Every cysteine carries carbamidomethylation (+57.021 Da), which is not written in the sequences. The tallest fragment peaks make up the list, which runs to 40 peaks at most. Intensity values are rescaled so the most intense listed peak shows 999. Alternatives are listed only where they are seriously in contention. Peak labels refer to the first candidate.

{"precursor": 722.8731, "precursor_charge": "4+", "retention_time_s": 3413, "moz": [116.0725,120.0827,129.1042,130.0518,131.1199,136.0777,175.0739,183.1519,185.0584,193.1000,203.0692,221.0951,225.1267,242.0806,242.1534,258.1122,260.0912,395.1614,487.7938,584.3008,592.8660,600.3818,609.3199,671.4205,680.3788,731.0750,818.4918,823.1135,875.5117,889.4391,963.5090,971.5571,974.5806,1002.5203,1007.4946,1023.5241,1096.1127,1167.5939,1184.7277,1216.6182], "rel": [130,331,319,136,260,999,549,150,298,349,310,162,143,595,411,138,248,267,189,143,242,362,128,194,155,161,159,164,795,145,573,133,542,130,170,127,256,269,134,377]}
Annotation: 600.3818 = y5, 671.4205 = y6, 818.4918 = y7, 875.5117 = y8, 974.5806 = y9, 487.7938 = y9^2+, 1184.7277 = y11, 592.8660 = y11^2+, 1096.1127 = y20^2+, 731.0750 = y20^3+, 203.0692 = b2, 260.0912 = b3, 1007.4946 = b19^2+, 129.1042 = y1-H2O, 185.0584 = b2-H2O, 242.0806 = b3-H2O, 175.0739 = a2, 193.1000 = int. GY-CO, 221.0951 = int. GY, 395.1614 = int. SGYS, 120.0827 = imm(F), 136.0777 = imm(Y)
Candidate sequences: {"DSGYSSTPVTFKDGFDPIVGFAPDKLK": "good, 90%"}
Elemental formula: C133H198N30O42; Calculated mass: 2887.4280 Da; Mass error: +12.2 ppm; Share of listed intensity explained: 67%; Bond coverage: 9 of 26; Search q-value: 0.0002; From protein: NrdH-redoxin (BTBSAS_210026, A0A1D2L9A2); Precursor neutral mass: 2887.463 Da; Stretches of unproven order: D1-S2, Y4-T7, P8-D16, P17-I18, P23-K27

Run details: The peptides come from proteins digested with trypsin. The spectra come from Q Exactive HF-X, and fragmentation was by HCD.